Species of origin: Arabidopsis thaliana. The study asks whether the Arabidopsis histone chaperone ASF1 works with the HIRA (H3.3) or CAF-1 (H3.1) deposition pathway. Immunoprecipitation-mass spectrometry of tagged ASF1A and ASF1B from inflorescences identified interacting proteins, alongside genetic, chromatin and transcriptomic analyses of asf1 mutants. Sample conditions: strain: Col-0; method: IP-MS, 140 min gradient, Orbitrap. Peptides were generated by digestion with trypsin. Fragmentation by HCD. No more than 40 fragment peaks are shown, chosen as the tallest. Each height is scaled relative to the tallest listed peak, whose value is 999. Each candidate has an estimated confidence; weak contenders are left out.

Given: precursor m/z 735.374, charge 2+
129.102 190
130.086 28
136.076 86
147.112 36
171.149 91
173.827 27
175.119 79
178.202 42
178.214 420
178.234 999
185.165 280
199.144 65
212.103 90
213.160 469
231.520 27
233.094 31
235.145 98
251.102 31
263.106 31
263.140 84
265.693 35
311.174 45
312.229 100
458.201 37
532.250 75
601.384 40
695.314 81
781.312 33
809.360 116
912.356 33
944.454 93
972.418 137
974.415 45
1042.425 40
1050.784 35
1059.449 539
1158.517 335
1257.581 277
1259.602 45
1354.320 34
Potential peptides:
1. IVVVSYNYGNGER (prob. 0.99)
Molecular formula: C65H100N18O21 | Monoisotopic mass: 1468.7310 Da | Intensity explained: 53% | Bonds covered: 8 of 12 | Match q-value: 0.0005 | Order not fixed by the main ion series: I1-V2, G9-E12
Explained peaks:
129.102 190 none
130.086 28 none
136.076 86 Y immonium
147.112 36 none
171.149 91 VV-CO internal
173.827 27 none
175.119 79 y_1
178.202 42 none
178.214 420 none
178.234 999 none
185.165 280 a_2
199.144 65 VV internal
212.103 90 none
213.160 469 b_2
231.520 27 none
233.094 31 SY-H2O internal
235.145 98 none
251.102 31 SY internal
263.106 31 none
263.140 84 none
265.693 35 none
311.174 45 none
312.229 100 b_3
458.201 37 y_4-NH3
532.250 75 y_5
601.384 40 none
695.314 81 y_6
781.312 33 none
809.360 116 y_7
912.356 33 none
944.454 93 none
972.418 137 y_8
974.415 45 none
1042.425 40 y_9-NH3
1050.784 35 none
1059.449 539 y_9
1158.517 335 y_10
1257.581 277 y_11
1259.602 45 none
1354.320 34 none